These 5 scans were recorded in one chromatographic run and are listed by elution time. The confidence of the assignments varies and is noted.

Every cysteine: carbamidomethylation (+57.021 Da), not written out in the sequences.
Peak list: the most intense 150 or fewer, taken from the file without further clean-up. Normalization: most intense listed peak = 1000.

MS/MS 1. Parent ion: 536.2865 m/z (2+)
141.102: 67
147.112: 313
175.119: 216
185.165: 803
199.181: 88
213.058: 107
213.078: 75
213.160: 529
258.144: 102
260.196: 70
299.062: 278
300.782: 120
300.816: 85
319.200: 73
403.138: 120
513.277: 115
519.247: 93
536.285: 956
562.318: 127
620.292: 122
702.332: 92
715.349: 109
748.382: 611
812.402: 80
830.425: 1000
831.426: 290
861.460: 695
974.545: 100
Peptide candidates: no peptide assigned

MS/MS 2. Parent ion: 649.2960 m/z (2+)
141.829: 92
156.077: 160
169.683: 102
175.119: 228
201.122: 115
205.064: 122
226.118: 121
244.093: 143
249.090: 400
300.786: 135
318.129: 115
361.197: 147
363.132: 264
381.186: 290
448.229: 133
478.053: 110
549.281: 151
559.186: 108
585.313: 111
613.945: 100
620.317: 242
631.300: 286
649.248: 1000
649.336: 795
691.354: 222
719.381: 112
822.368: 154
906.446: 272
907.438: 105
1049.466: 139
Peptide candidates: {"TM[Oxidation]NISPEQPQH": 0.75}
Assigned peaks: 156.077 y(1), 249.090 b(2), 363.132 b(3), 381.186 y(3), 822.368 y(7)

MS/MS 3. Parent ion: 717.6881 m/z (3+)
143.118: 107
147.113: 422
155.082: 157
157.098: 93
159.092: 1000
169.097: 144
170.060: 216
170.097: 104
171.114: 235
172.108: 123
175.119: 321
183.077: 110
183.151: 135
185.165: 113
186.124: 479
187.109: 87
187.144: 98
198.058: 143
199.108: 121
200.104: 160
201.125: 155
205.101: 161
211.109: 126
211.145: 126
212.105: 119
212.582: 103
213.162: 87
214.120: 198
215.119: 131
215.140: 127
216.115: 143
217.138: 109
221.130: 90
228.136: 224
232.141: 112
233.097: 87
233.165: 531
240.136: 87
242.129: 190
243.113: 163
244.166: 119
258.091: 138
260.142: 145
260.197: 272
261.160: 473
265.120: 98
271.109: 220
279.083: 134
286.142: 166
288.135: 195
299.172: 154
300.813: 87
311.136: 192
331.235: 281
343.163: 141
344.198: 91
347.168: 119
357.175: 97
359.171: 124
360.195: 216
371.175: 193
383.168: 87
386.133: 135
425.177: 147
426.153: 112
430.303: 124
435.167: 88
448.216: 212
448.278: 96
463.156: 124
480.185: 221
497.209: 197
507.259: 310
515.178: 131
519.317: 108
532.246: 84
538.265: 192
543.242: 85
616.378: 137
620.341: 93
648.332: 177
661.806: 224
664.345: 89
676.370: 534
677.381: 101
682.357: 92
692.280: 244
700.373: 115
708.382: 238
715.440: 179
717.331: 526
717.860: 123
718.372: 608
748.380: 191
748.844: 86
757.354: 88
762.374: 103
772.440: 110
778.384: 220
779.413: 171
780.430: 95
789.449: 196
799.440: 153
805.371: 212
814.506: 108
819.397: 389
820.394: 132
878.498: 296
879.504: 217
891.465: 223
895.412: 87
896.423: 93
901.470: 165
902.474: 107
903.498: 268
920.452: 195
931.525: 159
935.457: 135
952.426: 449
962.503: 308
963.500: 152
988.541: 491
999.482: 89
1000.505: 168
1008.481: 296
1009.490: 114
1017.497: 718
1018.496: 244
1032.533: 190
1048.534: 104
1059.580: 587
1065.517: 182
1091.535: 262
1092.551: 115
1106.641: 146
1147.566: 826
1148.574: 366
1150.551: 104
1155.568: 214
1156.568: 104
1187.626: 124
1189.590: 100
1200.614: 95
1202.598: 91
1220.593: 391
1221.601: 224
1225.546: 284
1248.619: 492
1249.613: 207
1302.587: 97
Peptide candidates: {"FLYTIPNGNNPTGNSLTGDR": 0.90}
Assigned peaks: 175.119 y(1), 233.165 a(2), 261.160 b(2), 347.168 y(3), 448.216 y(4), 507.259 b(4)-H2O, 620.341 b(5)-H2O, 648.332 y(6), 748.844 y(15)-NH3^2, 757.354 y(15)^2, 762.374 y(7), 819.397 y(8), 820.394 y(8) M+1, 920.452 y(9), 999.482 y(10)-H2O, 1017.497 y(10), 1018.496 y(10) M+1
Another precursor seems to contribute: LPCIFICENNR, 2+, precursor 718.35. Ions: 211.145 b(2), 371.175 b(3), 532.246 y(4), 692.280 y(5), 952.426 y(7), 1065.517 y(8), 1225.546 y(9)

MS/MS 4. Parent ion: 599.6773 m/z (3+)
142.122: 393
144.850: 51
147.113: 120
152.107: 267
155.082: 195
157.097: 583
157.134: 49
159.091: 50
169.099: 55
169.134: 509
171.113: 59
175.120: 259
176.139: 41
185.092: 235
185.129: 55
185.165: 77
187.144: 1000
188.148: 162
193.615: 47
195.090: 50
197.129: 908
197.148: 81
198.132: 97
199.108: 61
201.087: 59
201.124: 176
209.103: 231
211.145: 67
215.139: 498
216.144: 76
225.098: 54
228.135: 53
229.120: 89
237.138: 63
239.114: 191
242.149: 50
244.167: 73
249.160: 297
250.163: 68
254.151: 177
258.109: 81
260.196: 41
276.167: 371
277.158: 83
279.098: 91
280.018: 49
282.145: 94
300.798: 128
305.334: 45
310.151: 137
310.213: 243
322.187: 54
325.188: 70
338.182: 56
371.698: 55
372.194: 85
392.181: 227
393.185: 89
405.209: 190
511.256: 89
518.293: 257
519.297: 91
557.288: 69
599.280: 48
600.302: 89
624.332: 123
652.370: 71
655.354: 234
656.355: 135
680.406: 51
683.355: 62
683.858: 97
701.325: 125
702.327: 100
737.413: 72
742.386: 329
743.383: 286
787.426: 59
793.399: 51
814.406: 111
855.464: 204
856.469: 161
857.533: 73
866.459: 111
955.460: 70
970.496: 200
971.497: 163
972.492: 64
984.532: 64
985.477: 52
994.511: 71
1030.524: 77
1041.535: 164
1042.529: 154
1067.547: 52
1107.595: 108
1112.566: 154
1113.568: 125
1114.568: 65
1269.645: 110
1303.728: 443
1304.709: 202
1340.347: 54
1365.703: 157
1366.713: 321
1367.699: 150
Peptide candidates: {"SPPVIPVLQEIYKGEK": 0.99}
Assigned peaks: 147.113 y(1), 157.097 a(2), 185.092 b(2), 254.151 a(3), 282.145 b(3), 624.332 y(5), 652.370 y(11)^2, 737.413 y(6), 866.459 y(7), 994.511 y(8), 1107.595 y(9), 1303.728 y(11)
Another precursor seems to contribute: LTLYDIAHTPGVAADLSHIETR, 4+, precursor 599.07. Ions: 175.120 y(1), 215.139 b(2), 276.167 y(2), 405.209 y(3), 518.293 y(4), 655.354 y(5), 742.386 y(6), 855.464 y(7), 970.496 y(8), 1041.535 y(9), 1112.566 y(10), 1365.703 y(13)

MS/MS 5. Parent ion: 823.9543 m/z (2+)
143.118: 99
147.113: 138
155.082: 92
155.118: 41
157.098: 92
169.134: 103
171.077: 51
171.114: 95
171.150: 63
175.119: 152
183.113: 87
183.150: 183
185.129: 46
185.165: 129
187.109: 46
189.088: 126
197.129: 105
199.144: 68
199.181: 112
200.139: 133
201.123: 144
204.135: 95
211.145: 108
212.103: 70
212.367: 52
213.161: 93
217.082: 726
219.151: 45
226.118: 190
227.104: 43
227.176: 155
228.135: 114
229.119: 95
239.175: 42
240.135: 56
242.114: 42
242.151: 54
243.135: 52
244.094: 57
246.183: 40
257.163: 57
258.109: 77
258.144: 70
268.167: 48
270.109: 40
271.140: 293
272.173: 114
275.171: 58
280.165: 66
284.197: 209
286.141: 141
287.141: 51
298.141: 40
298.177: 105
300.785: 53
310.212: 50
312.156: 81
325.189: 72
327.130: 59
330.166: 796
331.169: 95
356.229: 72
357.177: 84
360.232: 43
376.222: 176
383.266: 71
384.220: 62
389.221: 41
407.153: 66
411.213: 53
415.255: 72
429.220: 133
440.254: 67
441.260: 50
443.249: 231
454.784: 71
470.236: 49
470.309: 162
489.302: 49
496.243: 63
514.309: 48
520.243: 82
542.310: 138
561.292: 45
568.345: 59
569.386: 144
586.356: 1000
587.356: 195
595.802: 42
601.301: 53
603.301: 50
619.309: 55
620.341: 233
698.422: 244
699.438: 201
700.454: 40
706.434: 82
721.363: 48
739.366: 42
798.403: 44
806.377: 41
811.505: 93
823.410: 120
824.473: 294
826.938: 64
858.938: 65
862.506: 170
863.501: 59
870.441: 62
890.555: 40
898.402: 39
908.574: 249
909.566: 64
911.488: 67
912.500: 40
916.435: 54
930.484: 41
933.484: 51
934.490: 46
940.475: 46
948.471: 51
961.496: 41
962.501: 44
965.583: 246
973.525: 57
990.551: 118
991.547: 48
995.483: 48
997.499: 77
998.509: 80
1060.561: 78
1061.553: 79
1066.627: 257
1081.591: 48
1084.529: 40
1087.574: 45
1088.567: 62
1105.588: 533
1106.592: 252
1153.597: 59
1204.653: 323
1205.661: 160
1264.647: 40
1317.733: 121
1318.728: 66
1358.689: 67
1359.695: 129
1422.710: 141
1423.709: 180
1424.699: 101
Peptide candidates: {"SELLVDQYLPLTQK": 0.99}
Assigned peaks: 147.113 y(1), 189.088 a(2), 217.082 b(2), 257.163 y(2)-H2O, 258.144 y(2)-NH3, 275.171 y(2), 312.156 b(3)-H2O, 330.166 b(3), 331.169 b(3) M+1, 376.222 y(3), 407.153 internal-DQY, 415.255 a(4), 440.254 internal-PLTQ, 443.249 b(4), 489.302 y(4), 520.243 internal-DQYL, 542.310 b(5), 568.345 y(5)-H2O, 586.356 y(5), 587.356 y(5) M+1, 699.438 y(6), 862.506 y(7), 948.471 b(8), 973.525 y(8)-NH3, 990.551 y(8), 991.547 y(8) M+1, 1061.553 b(9), 1087.574 y(9)-H2O, 1088.567 y(9)-NH3, 1105.588 y(9), 1106.592 y(9) M+1, 1204.653 y(10), 1205.661 y(10) M+1, 1317.733 y(11), 1318.728 y(11) M+1
Another precursor seems to contribute: GVNIGGAGSYIYEKPPTEAPQVTGPIEVPVVR, 4+, precursor 824.44. Ions: 157.098 b(2), 175.119 y(1), 271.140 b(3), 470.309 y(4), 698.422 y(6), 811.505 y(7), 965.583 y(9), 1066.627 y(10)

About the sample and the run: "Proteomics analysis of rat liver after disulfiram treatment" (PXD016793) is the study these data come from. This sample is of Rattus norvegicus origin. Experimental condition: strain: Sprague-Dawley; material: liver; treatment: none (standard diet alone); dose: 0 mg/kg body weight; medium: standard diet; time: 12 weeks. Digestion of the proteins employed trypsin. MS instrument: Q Exactive | fragmentation: HCD.